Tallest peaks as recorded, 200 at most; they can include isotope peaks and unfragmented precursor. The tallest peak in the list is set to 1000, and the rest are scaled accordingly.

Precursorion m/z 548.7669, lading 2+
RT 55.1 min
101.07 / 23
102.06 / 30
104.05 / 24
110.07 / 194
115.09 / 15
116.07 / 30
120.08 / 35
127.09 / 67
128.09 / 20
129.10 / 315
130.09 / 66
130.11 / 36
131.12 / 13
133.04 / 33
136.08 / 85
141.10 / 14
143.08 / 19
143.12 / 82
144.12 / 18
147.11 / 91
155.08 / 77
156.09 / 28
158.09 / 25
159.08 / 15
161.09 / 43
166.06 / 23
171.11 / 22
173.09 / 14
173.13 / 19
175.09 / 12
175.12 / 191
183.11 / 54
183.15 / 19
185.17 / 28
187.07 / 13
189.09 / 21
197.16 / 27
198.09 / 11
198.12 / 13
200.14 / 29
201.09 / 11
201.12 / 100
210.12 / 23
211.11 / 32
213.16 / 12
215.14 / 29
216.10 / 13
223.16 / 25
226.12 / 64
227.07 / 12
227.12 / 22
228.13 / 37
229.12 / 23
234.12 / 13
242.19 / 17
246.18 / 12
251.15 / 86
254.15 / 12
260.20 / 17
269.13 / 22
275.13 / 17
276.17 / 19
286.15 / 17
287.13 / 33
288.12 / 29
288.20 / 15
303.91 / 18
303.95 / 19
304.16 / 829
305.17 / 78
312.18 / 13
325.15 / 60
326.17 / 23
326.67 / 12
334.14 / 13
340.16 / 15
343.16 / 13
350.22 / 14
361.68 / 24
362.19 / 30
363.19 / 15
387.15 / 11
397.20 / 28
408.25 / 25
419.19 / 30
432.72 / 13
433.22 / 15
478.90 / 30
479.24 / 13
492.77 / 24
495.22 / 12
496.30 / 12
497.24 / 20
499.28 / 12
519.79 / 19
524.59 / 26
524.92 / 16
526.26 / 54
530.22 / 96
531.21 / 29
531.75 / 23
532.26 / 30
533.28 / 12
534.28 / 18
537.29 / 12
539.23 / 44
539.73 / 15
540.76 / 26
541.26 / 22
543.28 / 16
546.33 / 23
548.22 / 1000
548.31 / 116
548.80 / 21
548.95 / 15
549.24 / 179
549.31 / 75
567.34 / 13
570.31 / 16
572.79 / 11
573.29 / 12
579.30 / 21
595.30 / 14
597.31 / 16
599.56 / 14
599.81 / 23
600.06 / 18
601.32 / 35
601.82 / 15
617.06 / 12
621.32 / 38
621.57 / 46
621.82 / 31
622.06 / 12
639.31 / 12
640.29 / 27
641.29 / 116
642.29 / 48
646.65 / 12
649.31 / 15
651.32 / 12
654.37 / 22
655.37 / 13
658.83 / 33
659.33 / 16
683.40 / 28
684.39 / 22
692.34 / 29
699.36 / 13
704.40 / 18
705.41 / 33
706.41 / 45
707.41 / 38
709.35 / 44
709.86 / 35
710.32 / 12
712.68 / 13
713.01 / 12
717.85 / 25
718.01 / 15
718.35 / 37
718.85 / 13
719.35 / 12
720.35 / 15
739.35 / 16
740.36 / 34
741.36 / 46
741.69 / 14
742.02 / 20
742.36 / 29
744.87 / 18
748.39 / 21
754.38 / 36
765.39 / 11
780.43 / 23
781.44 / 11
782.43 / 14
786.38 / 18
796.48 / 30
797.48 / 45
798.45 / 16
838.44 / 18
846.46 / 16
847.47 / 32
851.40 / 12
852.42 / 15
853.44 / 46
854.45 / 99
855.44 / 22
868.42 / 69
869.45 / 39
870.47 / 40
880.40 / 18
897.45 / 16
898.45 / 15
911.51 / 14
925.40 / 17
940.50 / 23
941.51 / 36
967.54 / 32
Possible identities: {"EVNLDSYTR": "99%"}
PTMs: none | Elemental formula: C46H73N13O18 | Error: -0.4 ppm | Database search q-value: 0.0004 | Neutral mass: 1095.519 Da | Residues the ladder does not order: E1-V2, S6-Y7
Interpreted peaks: 175.12: y1; 641.29: y5; 201.12: a2; 136.08: imm Y; 868.42: y7; 325.15: b3-18; 526.26: y4; 642.29: y5 isotope; 754.38: y6; 211.11: b2-18; 102.06: a1; 640.29: b6-18; 158.09: y1-17; 229.12: b2; 276.17: y2; 343.16: b3; 851.40: y7-17

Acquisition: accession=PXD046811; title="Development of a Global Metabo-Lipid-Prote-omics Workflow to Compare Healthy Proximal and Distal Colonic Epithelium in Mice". Sample organism: Mus musculus. Sample details: genotype: wild type; health: healthy. The peptides result from digestion with trypsin. MS/MS on Q Exactive HF-X, fragmentation by HCD.